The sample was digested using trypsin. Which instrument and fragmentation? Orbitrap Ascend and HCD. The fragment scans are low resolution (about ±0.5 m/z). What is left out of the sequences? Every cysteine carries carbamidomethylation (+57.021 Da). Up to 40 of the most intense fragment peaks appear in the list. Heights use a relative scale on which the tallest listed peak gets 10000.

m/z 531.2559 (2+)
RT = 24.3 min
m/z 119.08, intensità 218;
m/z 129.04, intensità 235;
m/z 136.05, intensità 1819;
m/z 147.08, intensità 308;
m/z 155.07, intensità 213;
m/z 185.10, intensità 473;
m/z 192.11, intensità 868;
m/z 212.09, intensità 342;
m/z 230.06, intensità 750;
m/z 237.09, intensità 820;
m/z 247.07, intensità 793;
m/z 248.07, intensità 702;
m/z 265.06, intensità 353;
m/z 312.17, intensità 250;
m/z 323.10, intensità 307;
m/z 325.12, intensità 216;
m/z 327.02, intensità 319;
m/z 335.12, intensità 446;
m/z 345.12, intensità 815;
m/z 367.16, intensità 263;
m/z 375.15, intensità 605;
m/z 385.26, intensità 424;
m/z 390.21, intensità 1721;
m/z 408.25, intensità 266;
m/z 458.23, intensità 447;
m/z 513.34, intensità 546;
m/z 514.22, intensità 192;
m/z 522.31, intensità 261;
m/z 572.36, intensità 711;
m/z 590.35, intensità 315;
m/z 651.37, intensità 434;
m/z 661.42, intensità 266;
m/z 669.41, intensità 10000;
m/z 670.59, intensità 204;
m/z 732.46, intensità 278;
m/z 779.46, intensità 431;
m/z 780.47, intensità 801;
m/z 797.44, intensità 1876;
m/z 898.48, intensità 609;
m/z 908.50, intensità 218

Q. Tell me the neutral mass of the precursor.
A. That works out to 1060.497 Da: (m/z − 1.00728) × 2.

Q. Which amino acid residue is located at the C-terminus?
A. R, arginine.

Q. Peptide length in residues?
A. It contains 8 residues.

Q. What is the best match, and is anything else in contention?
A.
1. YTQPNICR[Label:13C(6)15N(4)] (firm, 99%)

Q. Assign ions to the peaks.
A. 185.10: y1, 237.09: a2, 247.07: b2-H2O, 265.06: b2, 345.12: y2, 375.15: b3-H2O, 458.23: y3, 522.31: parent-H2O²⁺, 572.36: y4, 651.37: y5-H2O, 669.41: y5, 670.59: y5 isotope, 780.47: y6-NH3, 797.44: y6, 898.48: y7